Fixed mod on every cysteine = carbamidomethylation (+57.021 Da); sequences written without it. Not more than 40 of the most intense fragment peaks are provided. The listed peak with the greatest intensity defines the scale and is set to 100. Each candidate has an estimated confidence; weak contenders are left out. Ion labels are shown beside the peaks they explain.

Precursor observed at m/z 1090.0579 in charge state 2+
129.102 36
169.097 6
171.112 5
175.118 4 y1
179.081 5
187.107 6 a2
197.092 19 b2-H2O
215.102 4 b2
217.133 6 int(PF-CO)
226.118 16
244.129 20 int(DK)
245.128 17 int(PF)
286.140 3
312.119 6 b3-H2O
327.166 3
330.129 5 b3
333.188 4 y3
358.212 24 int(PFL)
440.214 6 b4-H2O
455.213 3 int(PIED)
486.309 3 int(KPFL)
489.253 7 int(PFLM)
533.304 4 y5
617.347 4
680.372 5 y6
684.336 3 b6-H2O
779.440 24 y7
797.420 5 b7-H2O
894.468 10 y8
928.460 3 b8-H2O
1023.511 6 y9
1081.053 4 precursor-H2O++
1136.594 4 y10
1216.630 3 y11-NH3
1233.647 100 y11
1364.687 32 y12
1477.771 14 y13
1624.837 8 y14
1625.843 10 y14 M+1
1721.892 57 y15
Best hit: [Acetyl]-ATDKPFLMPIEDVFSITGR
Confidence in the match: 90%
Elemental formula: C99H155N23O30S; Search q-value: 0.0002; Protein's organism: Prevotella intermedia; Precursor neutral mass: 2178.101 Da

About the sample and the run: Origin (species): Prevotella intermedia ATCC 25611 = DSM 20706. Recorded for this sample: strain: ATCC 25611; medium: brain-heart infusion and tryptic soy broth with hemin, vitamin K and cysteine; time: 24 h growth. The enzyme used for digestion was trypsin. Instrument: Orbitrap Fusion Lumos.